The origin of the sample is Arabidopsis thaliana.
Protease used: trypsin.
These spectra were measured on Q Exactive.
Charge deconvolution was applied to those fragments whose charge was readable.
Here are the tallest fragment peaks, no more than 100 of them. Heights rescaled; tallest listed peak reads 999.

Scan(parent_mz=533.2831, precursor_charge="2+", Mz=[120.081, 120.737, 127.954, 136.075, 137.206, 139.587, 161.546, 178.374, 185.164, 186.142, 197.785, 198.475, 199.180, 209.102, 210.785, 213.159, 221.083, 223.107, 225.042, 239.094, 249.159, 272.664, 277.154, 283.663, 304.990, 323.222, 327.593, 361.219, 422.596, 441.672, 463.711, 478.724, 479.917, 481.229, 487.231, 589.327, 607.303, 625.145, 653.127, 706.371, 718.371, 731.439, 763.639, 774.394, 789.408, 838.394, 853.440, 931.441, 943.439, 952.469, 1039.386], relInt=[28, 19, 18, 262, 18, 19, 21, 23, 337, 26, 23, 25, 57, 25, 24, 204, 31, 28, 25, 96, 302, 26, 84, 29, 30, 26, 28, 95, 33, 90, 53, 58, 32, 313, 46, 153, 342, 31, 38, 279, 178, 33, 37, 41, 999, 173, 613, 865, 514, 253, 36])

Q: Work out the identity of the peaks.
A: y3 at 361.219, y5 at 589.327, y6 at 718.371, y7 at 789.408, y8 at 952.469, b2 at 277.154, a2 at 249.159, Imm-Y at 136.075

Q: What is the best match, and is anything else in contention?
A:
- IYAELDSVR: 0.99

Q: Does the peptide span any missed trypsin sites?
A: Zero.